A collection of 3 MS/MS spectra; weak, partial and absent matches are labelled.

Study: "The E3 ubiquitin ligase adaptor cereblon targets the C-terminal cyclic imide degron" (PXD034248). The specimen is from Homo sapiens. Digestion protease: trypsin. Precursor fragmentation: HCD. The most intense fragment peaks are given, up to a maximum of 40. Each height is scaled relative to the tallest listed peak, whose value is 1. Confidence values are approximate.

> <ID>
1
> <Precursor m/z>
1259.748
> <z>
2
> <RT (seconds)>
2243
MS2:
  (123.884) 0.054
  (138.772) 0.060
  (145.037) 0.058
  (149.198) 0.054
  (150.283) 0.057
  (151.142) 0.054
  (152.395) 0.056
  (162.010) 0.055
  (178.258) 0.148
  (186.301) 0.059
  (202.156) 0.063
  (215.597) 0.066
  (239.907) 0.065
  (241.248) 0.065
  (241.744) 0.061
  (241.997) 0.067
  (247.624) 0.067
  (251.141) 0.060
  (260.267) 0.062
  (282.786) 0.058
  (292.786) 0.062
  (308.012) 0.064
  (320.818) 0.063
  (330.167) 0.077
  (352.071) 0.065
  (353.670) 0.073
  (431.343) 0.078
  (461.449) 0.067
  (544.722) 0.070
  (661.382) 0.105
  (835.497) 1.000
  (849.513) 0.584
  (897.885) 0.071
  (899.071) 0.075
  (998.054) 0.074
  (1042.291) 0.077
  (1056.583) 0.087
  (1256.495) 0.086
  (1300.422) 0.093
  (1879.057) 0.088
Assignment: no confident match

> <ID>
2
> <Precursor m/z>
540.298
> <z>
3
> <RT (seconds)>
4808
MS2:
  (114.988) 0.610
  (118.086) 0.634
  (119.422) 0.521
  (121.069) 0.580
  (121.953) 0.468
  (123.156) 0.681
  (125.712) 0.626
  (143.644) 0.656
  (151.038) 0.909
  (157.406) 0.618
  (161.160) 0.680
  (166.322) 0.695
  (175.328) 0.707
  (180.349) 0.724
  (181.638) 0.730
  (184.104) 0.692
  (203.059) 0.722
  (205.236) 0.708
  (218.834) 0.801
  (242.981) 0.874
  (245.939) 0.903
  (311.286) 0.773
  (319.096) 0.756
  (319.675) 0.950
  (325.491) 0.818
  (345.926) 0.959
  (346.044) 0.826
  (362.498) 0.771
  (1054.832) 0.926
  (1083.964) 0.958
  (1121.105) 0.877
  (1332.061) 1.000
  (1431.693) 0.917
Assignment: unknown

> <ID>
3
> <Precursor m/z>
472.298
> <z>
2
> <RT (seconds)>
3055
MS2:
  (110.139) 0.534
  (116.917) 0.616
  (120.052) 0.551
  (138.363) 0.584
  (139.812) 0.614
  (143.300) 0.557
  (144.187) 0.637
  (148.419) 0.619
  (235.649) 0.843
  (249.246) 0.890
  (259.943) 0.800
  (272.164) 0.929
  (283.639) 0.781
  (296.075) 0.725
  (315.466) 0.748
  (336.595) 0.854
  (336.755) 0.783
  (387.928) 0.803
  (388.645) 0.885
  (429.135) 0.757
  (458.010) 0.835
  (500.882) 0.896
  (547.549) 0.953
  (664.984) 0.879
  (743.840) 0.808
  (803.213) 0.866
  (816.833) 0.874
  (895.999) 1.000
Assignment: unknown